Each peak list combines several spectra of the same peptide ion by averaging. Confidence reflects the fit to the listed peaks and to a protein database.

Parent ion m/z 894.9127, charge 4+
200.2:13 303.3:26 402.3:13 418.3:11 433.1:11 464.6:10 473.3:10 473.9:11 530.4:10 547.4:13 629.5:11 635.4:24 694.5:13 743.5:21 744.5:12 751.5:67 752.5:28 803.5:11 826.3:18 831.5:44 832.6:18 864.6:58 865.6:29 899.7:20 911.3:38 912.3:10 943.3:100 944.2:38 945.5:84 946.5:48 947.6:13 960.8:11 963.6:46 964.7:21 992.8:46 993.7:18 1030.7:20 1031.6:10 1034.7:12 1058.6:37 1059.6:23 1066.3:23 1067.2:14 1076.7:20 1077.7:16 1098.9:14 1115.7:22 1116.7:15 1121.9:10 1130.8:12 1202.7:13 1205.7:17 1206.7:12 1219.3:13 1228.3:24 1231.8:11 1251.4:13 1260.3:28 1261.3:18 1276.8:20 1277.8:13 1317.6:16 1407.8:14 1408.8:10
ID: SDFREPVNIGSDEM[+15.9949]VSM[+15.9949]NEMAEIVLGFEDRK - 75%; alternatively SDFREPVNIGSDEM[+15.9949]VSMNEM[+15.9949]AEIVLGFEDRK - 20%
These differ only in where the modification sits.
Assigned peaks (top candidate): 303.3 (y2) | 418.3 (y3) | 547.4 (y4) | 635.4 (b5) | 694.5 (y5) | 751.5 (y6) | 752.5 (y6 M+1) | 803.5 (a7) | 831.5 (b7) | 832.6 (b7 M+1) | 864.6 (y7) | 865.6 (y7 M+1) | 899.7 (y15++) | 943.3 (y16++) | 945.5 (b8) | 946.5 (b8 M+1) | 963.6 (y8) | 964.7 (y8 M+1) | 992.8 (y17++) | 1030.7 (a9) | 1058.6 (b9) | 1059.6 (b9 M+1) | 1066.3 (y18++) | 1076.7 (y9) | 1077.7 (y9 M+1) | 1115.7 (b10) | 1116.7 (b10 M+1) | 1130.8 (y19++) | 1202.7 (b11) | 1205.7 (y10) | 1206.7 (y10 M+1) | 1231.8 (y21++) | 1251.4 (b22++ or y22-H2O++) | 1260.3 (y22++) | 1276.8 (y11) | 1277.8 (y11 M+1) | 1317.6 (b12) | 1407.8 (y12) | 1408.8 (y12 M+1)

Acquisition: The sample comes from Zea mays. Spectra were acquired by HCD fragmentation. Fragment masses are of low resolution, good to about 0.5 m/z.